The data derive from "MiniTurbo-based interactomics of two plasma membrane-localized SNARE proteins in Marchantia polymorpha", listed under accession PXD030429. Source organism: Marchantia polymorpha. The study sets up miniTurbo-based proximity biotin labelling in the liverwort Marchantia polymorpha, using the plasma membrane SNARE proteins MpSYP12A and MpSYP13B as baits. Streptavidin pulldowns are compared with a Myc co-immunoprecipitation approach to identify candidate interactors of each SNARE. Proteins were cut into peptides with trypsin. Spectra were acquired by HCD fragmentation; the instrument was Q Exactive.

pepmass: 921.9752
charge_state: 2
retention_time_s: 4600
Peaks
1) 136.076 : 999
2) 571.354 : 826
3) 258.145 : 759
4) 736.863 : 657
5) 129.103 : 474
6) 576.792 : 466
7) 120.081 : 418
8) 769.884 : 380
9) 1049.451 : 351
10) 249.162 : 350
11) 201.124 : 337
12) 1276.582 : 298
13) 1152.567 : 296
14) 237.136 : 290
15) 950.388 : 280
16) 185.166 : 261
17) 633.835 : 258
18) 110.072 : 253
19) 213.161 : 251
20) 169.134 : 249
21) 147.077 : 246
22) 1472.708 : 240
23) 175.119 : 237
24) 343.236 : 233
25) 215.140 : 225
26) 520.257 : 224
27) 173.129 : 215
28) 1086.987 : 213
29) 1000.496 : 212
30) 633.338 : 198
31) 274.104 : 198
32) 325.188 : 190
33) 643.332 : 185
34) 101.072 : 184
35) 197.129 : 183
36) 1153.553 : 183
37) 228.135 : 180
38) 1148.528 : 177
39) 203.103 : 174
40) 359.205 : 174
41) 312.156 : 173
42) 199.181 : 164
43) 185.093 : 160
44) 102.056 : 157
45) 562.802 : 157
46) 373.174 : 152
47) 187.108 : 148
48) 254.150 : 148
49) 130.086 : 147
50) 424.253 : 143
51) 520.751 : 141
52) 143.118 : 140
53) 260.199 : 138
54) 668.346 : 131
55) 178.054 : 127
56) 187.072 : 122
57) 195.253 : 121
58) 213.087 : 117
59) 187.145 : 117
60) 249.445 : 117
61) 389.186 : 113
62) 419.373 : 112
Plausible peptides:
1) SLGLPVGAVVNC(cam)ADNTGAK | probable, 90%
Modifications: carbamidomethylation on C12
Elemental formula: C77H131N23O27S
Error: +2.9 ppm
Intensity explained: 30%
Backbone bonds with an ion: 7 of 18
Annotated peaks: 258.145 -> b3, 736.863 -> y15²⁺, 129.103 -> y1-H2O, 1049.451 -> y10, 201.124 -> b2, 1276.582 -> y13, 950.388 -> y9, 1472.708 -> y15, 173.129 -> a2, 325.188 -> int(PVGA), 228.135 -> int(VGA), 1148.528 -> y11, 254.150 -> int(PVG), 130.086 -> y1-NH3, 424.253 -> int(PVGAV)